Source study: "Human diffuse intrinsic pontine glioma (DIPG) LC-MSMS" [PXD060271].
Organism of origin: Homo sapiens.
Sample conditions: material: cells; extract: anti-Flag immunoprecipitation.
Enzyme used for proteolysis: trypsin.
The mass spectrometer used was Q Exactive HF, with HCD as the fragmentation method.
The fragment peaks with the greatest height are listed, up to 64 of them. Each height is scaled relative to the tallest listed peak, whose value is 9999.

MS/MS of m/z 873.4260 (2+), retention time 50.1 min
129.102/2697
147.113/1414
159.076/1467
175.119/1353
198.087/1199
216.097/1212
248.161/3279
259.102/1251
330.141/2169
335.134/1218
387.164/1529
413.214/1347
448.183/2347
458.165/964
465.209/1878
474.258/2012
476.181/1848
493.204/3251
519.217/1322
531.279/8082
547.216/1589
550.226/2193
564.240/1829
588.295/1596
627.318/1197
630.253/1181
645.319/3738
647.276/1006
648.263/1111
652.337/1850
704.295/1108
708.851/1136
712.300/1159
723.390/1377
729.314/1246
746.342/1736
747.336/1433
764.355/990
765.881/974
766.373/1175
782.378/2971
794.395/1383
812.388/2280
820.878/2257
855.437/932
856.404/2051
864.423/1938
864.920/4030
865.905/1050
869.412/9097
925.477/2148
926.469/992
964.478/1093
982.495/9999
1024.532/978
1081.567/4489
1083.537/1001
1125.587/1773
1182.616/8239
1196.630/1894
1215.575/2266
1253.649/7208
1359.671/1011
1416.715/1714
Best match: ASGNYATVISHNPE[+57.0215]TK
Probability correct: 0.75
Observed mass: 1744.837 Da
Marked peaks: y1 = 147.113, y2 = 248.161, y4 = 531.279, y5 = 645.319, y6 = 782.378, y7 = 869.412, y8 = 982.495, y9 = 1081.567, y10 = 1182.616, y11 = 1253.649, y12 = 1416.715, y12++ = 708.851, y13++ = 765.881, y14++ = 794.395, b2 = 159.076, b3 = 216.097, b4 = 330.141, b5 = 493.204, b6 = 564.240, b8 = 764.355, b10 = 964.478, b12 = 1215.575, y1-H2O = 129.102, b3-H2O = 198.087, b5-NH3 = 476.181, b6-NH3 = 547.216, b7-H2O = 647.276, b7-NH3 = 648.263, b8-H2O = 746.342, b8-NH3 = 747.336, b11-H2O = 1083.537, a5 = 465.209, parent-H2O++ = 864.423, parent-NH3++ = 864.920, int SGN = 259.102, int GNY = 335.134